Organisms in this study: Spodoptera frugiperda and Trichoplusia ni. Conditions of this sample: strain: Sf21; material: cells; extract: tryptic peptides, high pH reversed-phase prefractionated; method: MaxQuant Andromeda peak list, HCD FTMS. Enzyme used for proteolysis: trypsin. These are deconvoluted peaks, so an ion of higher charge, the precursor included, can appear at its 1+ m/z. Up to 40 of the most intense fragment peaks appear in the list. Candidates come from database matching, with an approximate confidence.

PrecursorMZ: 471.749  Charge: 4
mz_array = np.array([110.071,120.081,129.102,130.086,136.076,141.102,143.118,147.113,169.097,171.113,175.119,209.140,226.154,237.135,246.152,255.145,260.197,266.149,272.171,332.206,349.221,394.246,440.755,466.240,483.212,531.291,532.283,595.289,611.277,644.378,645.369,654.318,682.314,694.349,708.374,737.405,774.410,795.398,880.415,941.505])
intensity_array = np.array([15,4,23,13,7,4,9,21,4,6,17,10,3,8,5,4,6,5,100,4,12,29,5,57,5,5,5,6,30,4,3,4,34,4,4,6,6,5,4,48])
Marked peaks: y1 +R = 175.12 | y2 +P = 272.17 | y6 = 737.41 | b2 +KP = 226.15 | b4 +PA = 394.25 | b5^2 +P = 246.15 | y2-17 = 255.15 | int(PPA) = 266.15 | int(DPPR) = 466.24
Proposed peptide: KPPAPAGNGELDPPRDPR [fairly confident, 90%]
Formula: C81H130N26O26
Calculated monoisotopic mass: 1882.9650 Da
Explained intensity: 42%
Backbone bonds with an ion: 6 of 17
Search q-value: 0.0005